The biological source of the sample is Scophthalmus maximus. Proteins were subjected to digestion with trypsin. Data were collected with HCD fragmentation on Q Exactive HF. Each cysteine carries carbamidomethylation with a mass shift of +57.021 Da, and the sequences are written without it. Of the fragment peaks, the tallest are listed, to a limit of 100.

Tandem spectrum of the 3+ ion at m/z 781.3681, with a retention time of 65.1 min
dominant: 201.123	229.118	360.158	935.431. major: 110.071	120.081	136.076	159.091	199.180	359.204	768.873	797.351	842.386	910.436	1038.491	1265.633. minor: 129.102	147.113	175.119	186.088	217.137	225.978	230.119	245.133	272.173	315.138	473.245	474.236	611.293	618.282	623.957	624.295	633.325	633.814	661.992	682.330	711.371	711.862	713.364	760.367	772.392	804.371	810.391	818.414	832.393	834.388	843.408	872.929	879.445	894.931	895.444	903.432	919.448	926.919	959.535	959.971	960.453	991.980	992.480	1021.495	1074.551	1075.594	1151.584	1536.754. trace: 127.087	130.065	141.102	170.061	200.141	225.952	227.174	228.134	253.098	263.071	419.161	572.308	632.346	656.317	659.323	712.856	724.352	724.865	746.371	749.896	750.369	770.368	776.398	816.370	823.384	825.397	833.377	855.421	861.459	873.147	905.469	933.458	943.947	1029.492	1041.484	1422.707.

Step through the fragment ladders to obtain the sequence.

Given a precursor m/z of 781.3681 and a charge of 3+, the neutral mass equals 2341.082 Da.

y series, read from the C-terminus, beginning at water plus a proton (19.018):
y1 175.119: +156.101 = R
y2 272.173: +97.054 = P
y3 359.204: +87.031 = S
y4 474.236: +115.032 = D
y5 611.293: +137.057 = H
y6 682.330: +71.037 = A
y7 797.351: +115.021 = D
y8 910.436: +113.085 = L/I
y9 1038.491: +128.055 = Q
y10 1151.584: +113.093 = L/I
y11 1265.633: +114.049 = N
y? 1536.754: +271.121 = possibly D + R
From the last y ion to the whole peptide (MH+): 805.34 = residues left unassigned

Start at 1.007 (a proton) and follow the b series from the N-terminus:
b2 229.118: +228.111 = possibly D + L/I, or E + V, or M + P
b3 360.158: +131.040 = M
b4 473.245: +113.087 = L/I
b5 659.323: +186.078 = W

From b 659.323, y 1536.754 and the neutral mass: 147.02 = M(+15.99)

That gives [228.111]MLWM(ox)[271.121]NLQLDAHDSPR; these steps do not settle the rest. Any L could be I.

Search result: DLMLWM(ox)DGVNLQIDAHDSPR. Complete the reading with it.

The gap of 228.111 is DL, calculated 228.111.
The gap of 271.121 is DGV, calculated 271.117.
The whole peptide comes to 2341.083 Da, against 2341.082 measured.

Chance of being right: 0.99
Ion assignments: 110.071 [imm(H)] | 159.091 [imm(W)] | 175.119 [y1] | 200.141 [internal NL-28] | 201.123 [a2] | 217.137 [internal LM-28] | 228.134 [internal NL] | 229.118 [b2] | 245.133 [internal LM] | 263.071 [internal M(ox)D] | 272.173 [y2] | 359.204 [y3] | 360.158 [b3] | 419.161 [internal M(ox)DGV] | 473.245 [b4] | 474.236 [y4] | 611.293 [y5] | 633.325 [y11(2+)] | 659.323 [b5] | 682.330 [y6] | 711.371 [y13(2+)] | 760.367 [y14-17(2+)] | 768.873 [y14(2+)] | 797.351 [y7] | 810.391 [y15-64(2+)] | 833.377 [y15-18(2+)] | 842.386 [y15(2+)] | 903.432 [y16-64(2+)] | 910.436 [y8] | 926.919 [y16-17(2+)] | 935.431 [y16(2+)] | 959.971 [y17-64(2+)] | 991.980 [y17(2+)] | 992.480 [y17(2+) M+1] | 1038.491 [y9] | 1151.584 [y10] | 1265.633 [y11] | 1536.754 [y14]